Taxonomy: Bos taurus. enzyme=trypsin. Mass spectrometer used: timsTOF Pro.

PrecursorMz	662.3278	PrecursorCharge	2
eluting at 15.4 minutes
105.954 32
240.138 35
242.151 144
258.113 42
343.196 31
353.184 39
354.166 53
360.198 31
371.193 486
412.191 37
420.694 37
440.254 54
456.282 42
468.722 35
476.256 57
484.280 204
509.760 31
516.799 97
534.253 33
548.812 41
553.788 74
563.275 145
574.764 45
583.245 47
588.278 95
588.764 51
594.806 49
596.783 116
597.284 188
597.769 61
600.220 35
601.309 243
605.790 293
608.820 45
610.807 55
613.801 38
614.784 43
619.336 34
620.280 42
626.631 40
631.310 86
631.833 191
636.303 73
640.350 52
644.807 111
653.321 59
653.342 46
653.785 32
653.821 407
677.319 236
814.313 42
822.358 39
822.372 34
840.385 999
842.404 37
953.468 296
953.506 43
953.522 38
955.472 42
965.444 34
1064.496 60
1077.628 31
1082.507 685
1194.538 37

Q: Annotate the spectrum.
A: b2 at 242.151, a3 at 343.196, b3-H2O at 353.184, b3-NH3 at 354.166, b3 at 371.193, y7-NH3 2+ at 412.191, y7 2+ at 420.694, a4 at 456.282, y8-NH3 2+ at 468.722, b4 at 484.280, internal QEIY at 534.253, y5 at 563.275, y10-H2O 2+ at 596.783, y10-NH3 2+ at 597.284, y10 2+ at 605.790, prec-H2O 2+ at 653.321, prec-NH3 2+ at 653.821, y6 at 677.319, y7-H2O at 822.372, y7 at 840.385, y8 at 953.468, y9-H2O at 1064.496, y9 at 1082.507

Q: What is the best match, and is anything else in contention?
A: LQEIYNSNSQK
Match confidence: 99%

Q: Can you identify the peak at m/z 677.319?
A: m/z 677.319 is y6: the last 6 residues (NSNSQK), charge 1+.

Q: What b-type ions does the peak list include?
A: b2, b3 and b4.

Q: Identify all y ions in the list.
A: y5, y6, y7, y8, y9 and y10.

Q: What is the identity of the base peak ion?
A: The peak at m/z 840.385 is y7: the last 7 residues (YNSNSQK), charge 1+.